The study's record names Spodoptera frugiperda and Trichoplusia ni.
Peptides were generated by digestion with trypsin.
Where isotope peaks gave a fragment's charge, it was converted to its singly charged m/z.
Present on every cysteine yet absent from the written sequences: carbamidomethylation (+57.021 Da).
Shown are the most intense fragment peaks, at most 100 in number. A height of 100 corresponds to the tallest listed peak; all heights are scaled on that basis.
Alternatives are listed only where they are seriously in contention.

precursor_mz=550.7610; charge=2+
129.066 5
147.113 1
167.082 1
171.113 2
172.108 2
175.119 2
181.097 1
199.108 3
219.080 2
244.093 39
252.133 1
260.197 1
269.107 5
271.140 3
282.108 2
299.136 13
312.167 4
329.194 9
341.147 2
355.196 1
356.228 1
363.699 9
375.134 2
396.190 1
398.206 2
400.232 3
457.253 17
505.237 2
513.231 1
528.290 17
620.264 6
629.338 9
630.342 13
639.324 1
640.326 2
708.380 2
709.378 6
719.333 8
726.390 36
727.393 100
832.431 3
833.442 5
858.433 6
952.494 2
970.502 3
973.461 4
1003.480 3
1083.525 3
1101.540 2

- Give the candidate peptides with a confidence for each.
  {"GADMPTAGAPGR": "secure, 99%"}

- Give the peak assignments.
  b3 244.093, y8 726.390, y5 457.253, y6 528.290, y8^2 363.699, y3 329.194, y7 629.338, b2 129.066, y3-NH3 312.167, int PT 199.108, y4 400.232, y8-H2O 708.380, int PT-CO 171.113, int PTAGA 398.206, y1 175.119, b4 375.134, int PT-H2O 181.097

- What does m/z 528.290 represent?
  Peak m/z 528.290 -> y6: the last 6 residues (AGAPGR), charge 1+.

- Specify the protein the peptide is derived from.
  T-complex protein 1 subunit eta (LOC113507248, A0A7E5WZQ1, Trichoplusia ni), residues 525 to 536.